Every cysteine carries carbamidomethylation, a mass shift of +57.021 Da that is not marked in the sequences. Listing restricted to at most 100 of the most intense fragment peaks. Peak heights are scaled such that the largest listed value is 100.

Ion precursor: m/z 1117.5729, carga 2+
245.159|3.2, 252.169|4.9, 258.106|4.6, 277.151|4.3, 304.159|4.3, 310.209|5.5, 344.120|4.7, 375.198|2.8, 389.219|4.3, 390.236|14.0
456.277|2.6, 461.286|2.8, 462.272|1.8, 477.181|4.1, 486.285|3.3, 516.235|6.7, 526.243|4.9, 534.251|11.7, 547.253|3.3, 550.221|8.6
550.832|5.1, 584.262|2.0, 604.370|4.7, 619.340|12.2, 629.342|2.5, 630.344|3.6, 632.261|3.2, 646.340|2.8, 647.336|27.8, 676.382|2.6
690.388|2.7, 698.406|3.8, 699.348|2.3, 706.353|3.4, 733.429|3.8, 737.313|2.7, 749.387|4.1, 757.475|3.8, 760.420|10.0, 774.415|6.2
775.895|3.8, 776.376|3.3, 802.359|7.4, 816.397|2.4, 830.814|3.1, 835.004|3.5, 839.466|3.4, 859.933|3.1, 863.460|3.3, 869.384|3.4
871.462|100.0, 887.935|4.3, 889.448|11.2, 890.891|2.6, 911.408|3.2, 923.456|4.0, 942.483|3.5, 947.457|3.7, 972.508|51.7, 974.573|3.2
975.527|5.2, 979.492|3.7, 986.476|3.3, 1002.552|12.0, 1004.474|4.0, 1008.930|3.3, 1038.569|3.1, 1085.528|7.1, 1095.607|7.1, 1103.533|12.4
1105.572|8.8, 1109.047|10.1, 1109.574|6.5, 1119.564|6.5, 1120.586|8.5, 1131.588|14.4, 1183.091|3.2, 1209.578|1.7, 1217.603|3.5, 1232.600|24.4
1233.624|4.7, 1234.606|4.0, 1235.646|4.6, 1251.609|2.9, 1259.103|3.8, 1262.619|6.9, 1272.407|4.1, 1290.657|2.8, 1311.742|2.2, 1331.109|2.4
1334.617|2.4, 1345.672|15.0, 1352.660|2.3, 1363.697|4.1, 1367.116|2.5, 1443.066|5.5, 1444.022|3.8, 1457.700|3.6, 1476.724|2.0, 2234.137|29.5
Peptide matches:
1. LYLAGELELEMTPQGTLAER, 99%
Modifications: none; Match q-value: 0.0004; Observed mass: 2233.131 Da; Stretches of unproven order: L1-Y2, A4-E6, G15-L17, E19-R20
Explained peaks:
  258.106 internal AGE
  277.151 b2
  304.159 y2
  375.198 y3
  390.236 b3
  619.340 a6
  646.340 y6
  647.336 b6
  760.420 b7
  774.415 y7
  871.462 y8
  972.508 y9
  979.492 y18++
  1002.552 b9
  1085.528 y10-H2O
  1103.533 y10
  1109.047 prec-NH3++
  1131.588 b10
  1232.600 y11
  1262.619 b11
  1345.672 y12
  1363.697 b12
  1457.700 y13-NH3
  2234.137 prec

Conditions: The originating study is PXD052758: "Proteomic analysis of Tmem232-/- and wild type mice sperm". The specimen is from Mus musculus. Sample details: material: sperm from caudal epididymis; time: 8 weeks old; multiplexed genotypes: Tmem232 knockout and wild type. The peptides come from proteins digested with trypsin. Acquisition was done on timsTOF Pro. Multiply charged fragments may be listed at their singly charged m/z, since the data were charge-deconvoluted.